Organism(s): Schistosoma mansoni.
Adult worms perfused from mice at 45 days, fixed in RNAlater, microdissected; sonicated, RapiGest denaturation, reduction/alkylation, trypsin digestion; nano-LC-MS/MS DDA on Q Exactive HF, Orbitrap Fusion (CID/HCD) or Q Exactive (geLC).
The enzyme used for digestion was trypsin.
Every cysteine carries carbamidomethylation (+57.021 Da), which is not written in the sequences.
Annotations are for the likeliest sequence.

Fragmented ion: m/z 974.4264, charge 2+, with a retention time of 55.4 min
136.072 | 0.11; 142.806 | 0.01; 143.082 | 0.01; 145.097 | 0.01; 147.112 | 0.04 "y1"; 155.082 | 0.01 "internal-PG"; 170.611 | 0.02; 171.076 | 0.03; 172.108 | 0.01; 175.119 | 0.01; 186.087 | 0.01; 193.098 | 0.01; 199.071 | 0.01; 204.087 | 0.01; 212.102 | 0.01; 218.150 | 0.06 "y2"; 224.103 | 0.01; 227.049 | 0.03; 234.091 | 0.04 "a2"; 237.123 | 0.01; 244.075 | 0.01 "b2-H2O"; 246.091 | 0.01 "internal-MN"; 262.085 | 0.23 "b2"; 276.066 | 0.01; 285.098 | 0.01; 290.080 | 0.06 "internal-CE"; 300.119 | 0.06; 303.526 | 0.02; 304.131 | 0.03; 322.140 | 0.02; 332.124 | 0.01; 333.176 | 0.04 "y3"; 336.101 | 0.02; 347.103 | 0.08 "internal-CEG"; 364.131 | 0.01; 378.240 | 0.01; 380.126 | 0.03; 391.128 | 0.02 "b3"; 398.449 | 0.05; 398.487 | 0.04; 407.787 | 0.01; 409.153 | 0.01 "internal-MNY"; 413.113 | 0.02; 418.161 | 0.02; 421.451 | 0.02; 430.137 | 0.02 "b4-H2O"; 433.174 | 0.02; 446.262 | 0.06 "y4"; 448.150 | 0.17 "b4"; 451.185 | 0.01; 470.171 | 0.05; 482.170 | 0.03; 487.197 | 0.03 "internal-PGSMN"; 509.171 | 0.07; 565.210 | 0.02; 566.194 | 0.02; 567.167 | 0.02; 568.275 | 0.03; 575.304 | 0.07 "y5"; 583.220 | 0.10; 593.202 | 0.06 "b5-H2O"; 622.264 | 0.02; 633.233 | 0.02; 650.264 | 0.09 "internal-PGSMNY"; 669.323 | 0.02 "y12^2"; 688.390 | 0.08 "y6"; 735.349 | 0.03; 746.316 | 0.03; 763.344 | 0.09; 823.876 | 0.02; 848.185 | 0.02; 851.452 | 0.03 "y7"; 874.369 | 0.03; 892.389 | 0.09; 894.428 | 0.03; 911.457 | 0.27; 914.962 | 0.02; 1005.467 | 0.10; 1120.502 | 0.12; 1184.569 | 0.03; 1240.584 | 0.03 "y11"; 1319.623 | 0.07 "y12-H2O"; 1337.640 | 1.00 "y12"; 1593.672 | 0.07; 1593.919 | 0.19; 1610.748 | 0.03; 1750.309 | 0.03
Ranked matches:
1. TCEGYPGSMNYLELDAK, 0.99
Mods: only the fixed ones | Calculated mass: 1946.8390 Da | Precursor mass error: -0.4 ppm | Bond coverage: 12 of 16 | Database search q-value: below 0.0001 | Source protein: Alpha-galactosidase (NAGAL, G4VLE3) | Protein's organism: Schistosoma mansoni | Measured neutral mass: 1946.838 Da | Order not fixed by the main ion series: T1-C2, G7-N10